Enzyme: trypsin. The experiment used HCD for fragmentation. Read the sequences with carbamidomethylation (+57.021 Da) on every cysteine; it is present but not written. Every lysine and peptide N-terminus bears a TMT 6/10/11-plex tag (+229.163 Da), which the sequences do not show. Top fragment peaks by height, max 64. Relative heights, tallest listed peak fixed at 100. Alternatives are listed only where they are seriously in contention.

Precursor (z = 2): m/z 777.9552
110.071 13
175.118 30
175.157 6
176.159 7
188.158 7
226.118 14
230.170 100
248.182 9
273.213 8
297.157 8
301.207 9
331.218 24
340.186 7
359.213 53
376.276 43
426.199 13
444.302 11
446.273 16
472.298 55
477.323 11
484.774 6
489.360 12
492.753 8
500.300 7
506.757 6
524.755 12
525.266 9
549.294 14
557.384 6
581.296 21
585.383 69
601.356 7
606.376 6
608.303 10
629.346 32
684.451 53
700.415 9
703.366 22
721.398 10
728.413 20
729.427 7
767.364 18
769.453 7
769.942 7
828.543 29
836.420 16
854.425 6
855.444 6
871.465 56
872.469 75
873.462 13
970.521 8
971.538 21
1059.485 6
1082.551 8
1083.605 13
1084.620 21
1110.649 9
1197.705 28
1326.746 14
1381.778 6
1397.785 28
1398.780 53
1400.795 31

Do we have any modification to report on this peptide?
None.

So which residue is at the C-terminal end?
Arginine (R).

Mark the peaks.
y1+ +R 175.118
y4+ +VTA 446.273
y8+ 871.465
b1+ +E 359.213
b2+ +L 472.298
b3+ +L 585.383
b4+ +V 684.451
a1+ 331.218
a2+ 444.302
a3+ 557.384
PQA internal 297.157
PQAE internal 426.199
PQAEV internal 525.266
intact tag 230.170

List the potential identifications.
ELLVPQAEVTAR
P(correct): 99%

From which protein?
Protein sidekick-1 (SDK1, Q7Z5N4, Homo sapiens), residues 1482 to 1493; it is shared, with other genes numbering 1.

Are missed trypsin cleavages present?
No site was missed.

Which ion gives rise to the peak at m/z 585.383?
The peak at m/z 585.383 comes from b3+, that is, the first 3 residues (ELL), charge 1+.